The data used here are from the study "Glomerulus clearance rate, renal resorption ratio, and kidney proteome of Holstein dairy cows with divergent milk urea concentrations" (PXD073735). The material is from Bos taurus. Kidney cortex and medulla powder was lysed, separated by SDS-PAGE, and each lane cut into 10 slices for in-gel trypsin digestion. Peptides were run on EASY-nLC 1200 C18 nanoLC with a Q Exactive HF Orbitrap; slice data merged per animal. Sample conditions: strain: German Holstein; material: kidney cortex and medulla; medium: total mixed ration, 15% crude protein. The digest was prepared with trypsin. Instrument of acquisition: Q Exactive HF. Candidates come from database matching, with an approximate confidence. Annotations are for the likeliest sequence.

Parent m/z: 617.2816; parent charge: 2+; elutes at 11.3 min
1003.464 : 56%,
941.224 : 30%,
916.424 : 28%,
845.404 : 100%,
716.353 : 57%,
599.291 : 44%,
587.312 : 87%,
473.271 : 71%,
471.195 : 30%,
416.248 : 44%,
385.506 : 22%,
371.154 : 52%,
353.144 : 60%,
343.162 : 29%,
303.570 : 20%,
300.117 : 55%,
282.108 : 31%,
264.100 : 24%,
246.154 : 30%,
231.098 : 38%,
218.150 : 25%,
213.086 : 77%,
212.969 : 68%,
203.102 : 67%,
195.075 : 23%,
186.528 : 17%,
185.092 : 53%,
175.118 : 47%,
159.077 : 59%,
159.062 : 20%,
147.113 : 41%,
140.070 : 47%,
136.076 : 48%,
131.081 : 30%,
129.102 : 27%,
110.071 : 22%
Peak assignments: 147.113 y(1), 218.150 y(2), 416.248 y(4), 473.271 y(5), 587.312 y(6), 716.353 y(7), 845.404 y(8), 916.424 y(9), 1003.464 y(10), 231.098 b(2), 129.102 y(1)-H2O, 213.086 b(2)-H2O, 300.117 b(3)-H2O, 371.154 b(4)-H2O, 203.102 a(2), 131.081 internal-SA-CO, 159.077 internal-SA
Possible peptides:
#1 ETSAEENGPTAK (99%)
Calculated monoisotopic mass: 1232.5521 Da; Mass error: -2.8 ppm; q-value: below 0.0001; Organism: Bos taurus